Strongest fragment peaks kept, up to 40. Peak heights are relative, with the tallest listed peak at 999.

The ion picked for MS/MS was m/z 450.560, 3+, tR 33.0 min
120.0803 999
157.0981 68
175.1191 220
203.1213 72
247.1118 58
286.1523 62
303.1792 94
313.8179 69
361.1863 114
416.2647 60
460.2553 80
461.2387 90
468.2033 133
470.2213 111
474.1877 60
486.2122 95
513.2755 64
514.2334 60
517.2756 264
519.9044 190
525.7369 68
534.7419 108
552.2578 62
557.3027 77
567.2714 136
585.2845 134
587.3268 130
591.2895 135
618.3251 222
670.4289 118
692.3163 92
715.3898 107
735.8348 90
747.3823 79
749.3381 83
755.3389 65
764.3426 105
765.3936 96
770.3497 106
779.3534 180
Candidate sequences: {"HGGFSVFTGVGER": "99%"}
Modifications: none; Chemical formula: C60H88N18O18; Backbone bonds with an ion: 7 of 12; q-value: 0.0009; Protein match: Uncharacterized protein (I4F81_006437, A0ACC3C0N1); Order not fixed by the main ion series: H1-S5, G11-E12
Fragment annotation: F immonium (120.0803) | y5 (517.2756) | y6 (618.3251) | y1 (175.1191) | b6-H2O (567.2714) | b6 (585.2845) | b5-H2O (468.2033) | y3 (361.1863) | y7 (765.3936) | b5 (486.2122) | y4 (460.2553) | y7-H2O (747.3823) | int GV (157.0981) | y2-H2O (286.1523)

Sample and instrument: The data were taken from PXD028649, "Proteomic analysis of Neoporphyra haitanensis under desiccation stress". Origin (species): Pyropia haitanensis. Experimental condition: material: thalli; treatment: hydrated (control). The protease used was trypsin. Instrument used: Orbitrap Fusion Lumos. Fragmentation used: HCD.